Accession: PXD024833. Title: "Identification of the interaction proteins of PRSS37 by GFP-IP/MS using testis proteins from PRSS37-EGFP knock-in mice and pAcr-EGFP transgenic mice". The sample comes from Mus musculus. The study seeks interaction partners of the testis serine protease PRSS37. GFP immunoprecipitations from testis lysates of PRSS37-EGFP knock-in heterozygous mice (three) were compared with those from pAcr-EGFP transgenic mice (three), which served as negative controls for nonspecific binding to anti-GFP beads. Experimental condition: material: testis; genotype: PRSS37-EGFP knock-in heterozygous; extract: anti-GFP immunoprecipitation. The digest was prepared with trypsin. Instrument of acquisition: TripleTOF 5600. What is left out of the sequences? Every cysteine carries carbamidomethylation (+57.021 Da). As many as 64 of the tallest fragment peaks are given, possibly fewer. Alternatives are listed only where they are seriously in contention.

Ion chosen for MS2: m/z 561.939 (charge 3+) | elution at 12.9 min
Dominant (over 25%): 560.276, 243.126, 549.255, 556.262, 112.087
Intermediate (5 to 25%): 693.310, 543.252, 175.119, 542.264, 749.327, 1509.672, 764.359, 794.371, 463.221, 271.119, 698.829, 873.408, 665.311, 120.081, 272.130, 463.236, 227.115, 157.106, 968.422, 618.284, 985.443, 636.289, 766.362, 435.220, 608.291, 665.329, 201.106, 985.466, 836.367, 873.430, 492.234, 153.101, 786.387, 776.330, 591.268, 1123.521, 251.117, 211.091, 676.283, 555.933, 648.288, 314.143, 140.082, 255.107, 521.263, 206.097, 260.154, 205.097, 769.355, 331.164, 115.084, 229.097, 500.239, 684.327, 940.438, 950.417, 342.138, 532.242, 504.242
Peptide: RMFGGSGTSSRPSSNR (99%)
Mods: none
Molecular formula: C66H110N26O24S
Calculated mass: 1682.7907 Da
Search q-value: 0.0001
Protein: Vimentin (Vim, P20152)
Location: 13-28
Marked peaks: 112.087 imm. R-NH3, 120.081 imm. F, 175.119 y1+, 205.097 FG internal, 260.154 a2+, 271.119 b2-NH3+, 272.130 y2-NH3+, 435.220 b3+, 463.221 y4+, 492.234 b4+, 521.263 a5+, 532.242 b5-NH3+, 542.264 y5-H2O+, 543.252 y5-NH3+, 549.255 b5+, 555.933 p-H2O+++, 556.262 p-NH3+++, 560.276 y5+, 608.291 a6+, 618.284 b6-H2O+, 636.289 b6+, 665.311 a7+, 676.283 b7-NH3+, 693.310 b7+, 698.829 y14++, 764.359 y15++, 766.362 a8+, 786.387 y7-NH3+, 794.371 b8+, 873.408 y8-NH3+, 950.417 b10-H2O+, 968.422 b10+, 1509.672 b15+